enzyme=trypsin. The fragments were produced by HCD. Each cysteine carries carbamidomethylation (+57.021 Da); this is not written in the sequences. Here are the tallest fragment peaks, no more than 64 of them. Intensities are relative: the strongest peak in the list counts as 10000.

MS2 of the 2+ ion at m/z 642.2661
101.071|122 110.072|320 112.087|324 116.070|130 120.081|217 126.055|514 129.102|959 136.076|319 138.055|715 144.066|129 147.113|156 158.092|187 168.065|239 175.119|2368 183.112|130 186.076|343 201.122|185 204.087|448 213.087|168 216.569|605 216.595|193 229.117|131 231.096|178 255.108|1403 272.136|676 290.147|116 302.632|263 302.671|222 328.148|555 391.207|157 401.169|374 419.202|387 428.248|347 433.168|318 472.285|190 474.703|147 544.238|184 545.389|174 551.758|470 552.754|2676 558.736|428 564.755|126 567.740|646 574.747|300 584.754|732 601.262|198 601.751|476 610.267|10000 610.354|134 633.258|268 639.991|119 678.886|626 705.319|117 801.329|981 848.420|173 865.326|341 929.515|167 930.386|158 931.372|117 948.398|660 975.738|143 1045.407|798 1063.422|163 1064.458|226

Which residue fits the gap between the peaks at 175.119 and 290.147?
Subtraction gives 115.028, which matches the residue mass of aspartate (D) (115.027).

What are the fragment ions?
y1 +R	175.119
y2 +D	290.147
y7	865.326
y7^2	433.168
y9^2 +RF	584.754
b2 +DR	272.136
b3 +F	419.202
y1-17	158.092
y7-64	801.329
y7-64^2	401.169
y8-64	948.398
y9-64^2	552.754
b2-17	255.108
b8-64	930.386
a3	391.207
p-64^2	610.267
p-18^2	633.258
Imm-R-17	112.087
Imm-F	120.081

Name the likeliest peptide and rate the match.
* DRFPGCM[Oxidation]NDR, almost certain

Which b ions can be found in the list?
b2 and b3.

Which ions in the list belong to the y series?
y1, y2, y7 and y9.